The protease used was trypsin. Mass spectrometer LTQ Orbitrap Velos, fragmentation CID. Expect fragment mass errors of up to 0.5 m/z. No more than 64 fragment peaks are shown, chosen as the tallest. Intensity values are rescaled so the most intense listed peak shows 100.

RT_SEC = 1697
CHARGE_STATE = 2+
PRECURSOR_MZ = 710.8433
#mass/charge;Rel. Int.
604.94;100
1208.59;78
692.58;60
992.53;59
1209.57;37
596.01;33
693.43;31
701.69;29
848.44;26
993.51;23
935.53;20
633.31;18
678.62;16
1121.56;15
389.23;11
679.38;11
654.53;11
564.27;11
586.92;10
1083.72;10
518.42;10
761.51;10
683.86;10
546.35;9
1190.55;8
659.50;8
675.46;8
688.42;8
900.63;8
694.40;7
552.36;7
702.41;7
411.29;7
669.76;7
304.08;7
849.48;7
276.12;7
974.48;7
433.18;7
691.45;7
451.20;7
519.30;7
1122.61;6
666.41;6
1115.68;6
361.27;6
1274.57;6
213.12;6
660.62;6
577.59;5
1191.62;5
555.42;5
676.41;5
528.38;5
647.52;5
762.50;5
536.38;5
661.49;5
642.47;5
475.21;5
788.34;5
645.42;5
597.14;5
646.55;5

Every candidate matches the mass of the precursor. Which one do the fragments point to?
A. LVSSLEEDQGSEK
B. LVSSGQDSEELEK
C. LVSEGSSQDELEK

Answer: C (LVSEGSSQDELEK). For the b and y ions, the match counts are 7 for A, 11 for B and 16 for C.

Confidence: 0.99
Assignments: 604.94 [y11²⁺] | 1208.59 [y11] | 992.53 [y9] | 1209.57 [y11 M+1] | 596.01 [y11-H2O²⁺] | 701.69 [p-H2O²⁺] | 848.44 [y7] | 993.51 [y9 M+1] | 935.53 [y8] | 633.31 [y5] | 1121.56 [y10] | 389.23 [y3] | 654.53 [y12²⁺] | 518.42 [y4] | 761.51 [y6] | 1190.55 [y11-H2O] | 411.29 [b4-H2O] | 849.48 [y7 M+1] | 276.12 [y2] | 974.48 [y9-H2O] | 1122.61 [y10 M+1] | 1274.57 [b12] | 213.12 [b2] | 555.42 [b6-H2O] | 762.50 [y6 M+1] | 642.47 [b7-H2O] | 788.34 [b8]